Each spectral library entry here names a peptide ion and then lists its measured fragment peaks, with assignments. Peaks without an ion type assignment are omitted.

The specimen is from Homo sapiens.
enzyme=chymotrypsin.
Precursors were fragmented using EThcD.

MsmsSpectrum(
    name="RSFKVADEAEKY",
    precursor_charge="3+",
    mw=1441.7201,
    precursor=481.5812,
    mz=[174.135, 261.167, 408.236, 439.218, 494.238, 536.331, 623.279, 639.843, 640.344, 738.305, 809.342, 821.462, 908.413, 950.504, 1021.541, 1036.506, 1150.586, 1183.568, 1184.576, 1270.609],
    intensity=[365, 473, 692, 262, 533, 628, 1000, 508, 609, 638, 490, 810, 637, 894, 936, 633, 909, 551, 599, 438],
    label=["c1", "c2", "c3", "y3", "z4", "c4", "z5", "c11++", "c11++ isotope", "z6", "z7", "c7", "z8", "c8", "c9", "z9", "c10", "z10", "z10+H", "z11"]
)
Posterior probability: 0.99